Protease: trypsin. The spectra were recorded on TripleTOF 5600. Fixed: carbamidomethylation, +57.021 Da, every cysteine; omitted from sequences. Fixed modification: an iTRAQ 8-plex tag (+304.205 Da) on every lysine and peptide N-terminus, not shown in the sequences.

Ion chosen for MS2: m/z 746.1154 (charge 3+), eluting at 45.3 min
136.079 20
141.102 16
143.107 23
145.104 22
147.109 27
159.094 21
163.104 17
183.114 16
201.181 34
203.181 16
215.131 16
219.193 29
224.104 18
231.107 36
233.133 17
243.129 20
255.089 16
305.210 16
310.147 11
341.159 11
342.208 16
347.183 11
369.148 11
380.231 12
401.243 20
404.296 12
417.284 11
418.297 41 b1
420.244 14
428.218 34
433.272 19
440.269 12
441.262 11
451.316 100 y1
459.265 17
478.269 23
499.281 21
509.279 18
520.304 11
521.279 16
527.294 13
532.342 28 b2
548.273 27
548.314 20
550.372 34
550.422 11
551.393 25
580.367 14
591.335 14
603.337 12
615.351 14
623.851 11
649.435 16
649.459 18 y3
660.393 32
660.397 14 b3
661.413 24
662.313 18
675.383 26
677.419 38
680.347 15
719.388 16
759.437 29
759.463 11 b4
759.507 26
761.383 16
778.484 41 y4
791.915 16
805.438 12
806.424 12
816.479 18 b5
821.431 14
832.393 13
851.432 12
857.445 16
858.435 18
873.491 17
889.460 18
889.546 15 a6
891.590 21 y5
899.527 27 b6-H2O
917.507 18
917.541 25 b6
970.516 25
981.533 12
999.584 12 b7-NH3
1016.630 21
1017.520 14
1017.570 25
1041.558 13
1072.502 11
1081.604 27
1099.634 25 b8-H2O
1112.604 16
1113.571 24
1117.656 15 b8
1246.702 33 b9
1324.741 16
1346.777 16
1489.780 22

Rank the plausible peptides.
INQVGTVTEVIEVVK
How sure: 99%